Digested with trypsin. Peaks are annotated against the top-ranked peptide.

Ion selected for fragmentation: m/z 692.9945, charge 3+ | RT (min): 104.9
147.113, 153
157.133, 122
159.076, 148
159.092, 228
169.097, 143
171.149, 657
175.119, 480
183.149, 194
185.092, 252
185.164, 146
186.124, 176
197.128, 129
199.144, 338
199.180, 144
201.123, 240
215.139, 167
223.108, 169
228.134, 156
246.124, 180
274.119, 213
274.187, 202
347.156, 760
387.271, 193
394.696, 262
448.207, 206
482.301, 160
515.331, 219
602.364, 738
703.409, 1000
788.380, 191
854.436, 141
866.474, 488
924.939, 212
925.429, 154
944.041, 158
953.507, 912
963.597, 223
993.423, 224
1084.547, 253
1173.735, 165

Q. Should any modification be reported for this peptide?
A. No.

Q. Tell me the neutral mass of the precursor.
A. Using (m/z − 1.00728) × 3, the mass is 2075.962 Da.

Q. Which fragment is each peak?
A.
mz,ion
175.12,y1 +R
274.19,y2 +V
387.27,y3 +L
515.33,y4 +Q
602.36,y5 +S
703.41,y6 +T
866.47,y7 +Y
953.51,y8 +S
1084.55,y9 +M
199.14,b2 +VV
993.42,b8
171.15,a2
246.12,internal SW-CO
274.12,internal SW
159.09,imm(W)

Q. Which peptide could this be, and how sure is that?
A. VVSWYDNEMSYTSQLVR [secure]

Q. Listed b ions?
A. b2 and b8.